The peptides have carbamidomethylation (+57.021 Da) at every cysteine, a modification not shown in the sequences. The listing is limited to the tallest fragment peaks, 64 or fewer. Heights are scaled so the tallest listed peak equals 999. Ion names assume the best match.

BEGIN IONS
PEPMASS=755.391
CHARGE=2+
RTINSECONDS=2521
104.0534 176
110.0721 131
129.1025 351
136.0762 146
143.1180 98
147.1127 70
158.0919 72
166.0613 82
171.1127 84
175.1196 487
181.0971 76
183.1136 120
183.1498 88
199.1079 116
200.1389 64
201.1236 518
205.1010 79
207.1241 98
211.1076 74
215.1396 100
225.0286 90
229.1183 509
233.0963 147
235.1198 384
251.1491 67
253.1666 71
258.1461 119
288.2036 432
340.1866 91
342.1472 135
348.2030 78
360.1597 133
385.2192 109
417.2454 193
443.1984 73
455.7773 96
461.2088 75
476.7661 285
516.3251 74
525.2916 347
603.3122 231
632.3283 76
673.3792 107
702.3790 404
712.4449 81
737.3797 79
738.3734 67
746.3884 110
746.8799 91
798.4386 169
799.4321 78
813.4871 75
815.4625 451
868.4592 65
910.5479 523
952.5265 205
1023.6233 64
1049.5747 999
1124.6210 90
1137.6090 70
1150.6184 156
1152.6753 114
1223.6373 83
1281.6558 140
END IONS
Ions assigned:
- y1 +R, 175.1196
- y2 +I, 288.2036
- y3 +E, 417.2454
- y5 +AD, 603.3122
- y6 +V, 702.3790
- y7 +L, 815.4625
- y8 +H, 952.5265
- y8++, 476.7661
- y9 +P, 1049.5747
- y9++, 525.2916
- y10 +T, 1150.6184
- y11 +M, 1281.6558
- b2 +EV, 229.1183
- b3 +M, 360.1597
- b4 +T, 461.2088
- y1-NH3, 158.0919
- y7-NH3, 798.4386
- y11-H2O++, 632.3283
- b2-H2O, 211.1076
- b3-H2O, 342.1472
- b4-H2O, 443.1984
- a2, 201.1236
- parent-H2O++, 746.3884
- parent-NH3++, 746.8799
- int. VA-CO, 143.1180
- int. VA, 171.1127
- int. TP-H2O, 181.0971
- int. TP, 199.1079
- int. MT-CO, 205.1010
- int. PH-CO, 207.1241
- int. MT, 233.0963
- int. PH, 235.1198
- int. HL, 251.1491
- int. PHL, 348.2030
- M immonium, 104.0534
- H immonium, 110.0721
Best candidate: EVMTPHLVADEIR [99%]
PTMs: none | Calculated mass: 1508.7657 Da | Intensity explained: 71% | Bonds covered: 10 of 12 | Protein: Lysine--tRNA ligase (lysS, A0ABY6I9K9) | Neutral mass: 1508.767 Da | Order not fixed by the main ion series: E1-V2, A9-D10

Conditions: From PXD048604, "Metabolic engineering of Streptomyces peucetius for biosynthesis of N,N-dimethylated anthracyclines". Species: Streptomyces peucetius subsp. caesius. Proteolytic enzyme: trypsin. Which instrument and fragmentation? Q Exactive HF and HCD.